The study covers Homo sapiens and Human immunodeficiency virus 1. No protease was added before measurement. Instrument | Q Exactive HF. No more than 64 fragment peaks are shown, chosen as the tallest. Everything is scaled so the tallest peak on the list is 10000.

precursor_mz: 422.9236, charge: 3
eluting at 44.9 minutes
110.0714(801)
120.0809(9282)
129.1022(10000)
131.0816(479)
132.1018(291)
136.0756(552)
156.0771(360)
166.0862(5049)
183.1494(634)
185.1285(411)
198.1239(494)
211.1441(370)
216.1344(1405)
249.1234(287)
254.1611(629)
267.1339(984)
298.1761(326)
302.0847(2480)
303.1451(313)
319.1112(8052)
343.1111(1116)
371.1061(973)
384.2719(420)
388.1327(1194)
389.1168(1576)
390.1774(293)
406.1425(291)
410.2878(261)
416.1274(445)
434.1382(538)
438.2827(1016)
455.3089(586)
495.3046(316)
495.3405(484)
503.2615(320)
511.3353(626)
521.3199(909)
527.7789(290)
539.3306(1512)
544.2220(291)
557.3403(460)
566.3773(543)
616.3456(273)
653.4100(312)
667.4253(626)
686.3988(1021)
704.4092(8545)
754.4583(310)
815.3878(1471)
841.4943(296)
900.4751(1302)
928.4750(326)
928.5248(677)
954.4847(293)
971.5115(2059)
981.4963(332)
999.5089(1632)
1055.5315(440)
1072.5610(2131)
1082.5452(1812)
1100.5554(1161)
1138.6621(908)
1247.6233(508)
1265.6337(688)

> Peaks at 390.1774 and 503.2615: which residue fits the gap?
The spacing of 113.0841 matches leucine or isoleucine (L/I), whose residue mass is 113.0841.

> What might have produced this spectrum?
KPISPKLLSHF - 0.99

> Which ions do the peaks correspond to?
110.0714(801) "immonium H"
120.0809(9282) "immonium F"
129.1022(10000) "unassigned"
131.0816(479) "unassigned"
132.1018(291) "unassigned"
136.0756(552) "unassigned"
156.0771(360) "unassigned"
166.0862(5049) "y1"
183.1494(634) "unassigned"
185.1285(411) "unassigned"
198.1239(494) "unassigned"
211.1441(370) "unassigned"
216.1344(1405) "unassigned"
249.1234(287) "unassigned"
254.1611(629) "unassigned"
267.1339(984) "unassigned"
298.1761(326) "internal PIS"
302.0847(2480) "unassigned"
303.1451(313) "y2"
319.1112(8052) "unassigned"
343.1111(1116) "unassigned"
371.1061(973) "unassigned"
384.2719(420) "unassigned"
388.1327(1194) "unassigned"
389.1168(1576) "unassigned"
390.1774(293) "y3"
406.1425(291) "unassigned"
410.2878(261) "unassigned"
416.1274(445) "unassigned"
434.1382(538) "unassigned"
438.2827(1016) "unassigned"
455.3089(586) "unassigned"
495.3046(316) "unassigned"
495.3405(484) "unassigned"
503.2615(320) "y4"
511.3353(626) "unassigned"
521.3199(909) "unassigned"
527.7789(290) "unassigned"
539.3306(1512) "unassigned"
544.2220(291) "unassigned"
557.3403(460) "unassigned"
566.3773(543) "unassigned"
616.3456(273) "y5"
653.4100(312) "unassigned"
667.4253(626) "unassigned"
686.3988(1021) "unassigned"
704.4092(8545) "unassigned"
754.4583(310) "unassigned"
815.3878(1471) "unassigned"
841.4943(296) "y7"
900.4751(1302) "unassigned"
928.4750(326) "unassigned"
928.5248(677) "y8"
954.4847(293) "unassigned"
971.5115(2059) "unassigned"
981.4963(332) "unassigned"
999.5089(1632) "unassigned"
1055.5315(440) "unassigned"
1072.5610(2131) "unassigned"
1082.5452(1812) "unassigned"
1100.5554(1161) "unassigned"
1138.6621(908) "y10"
1247.6233(508) "unassigned"
1265.6337(688) "unassigned"

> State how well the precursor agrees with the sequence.
theoretical_mz=422.9238; error=-0.5 ppm.

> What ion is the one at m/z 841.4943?
That's y7 at m/z 841.4943, in other words the last 7 residues (PKLLSHF), charge 1+.

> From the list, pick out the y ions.
y1, y2, y3, y4, y5, y7, y8 and y10.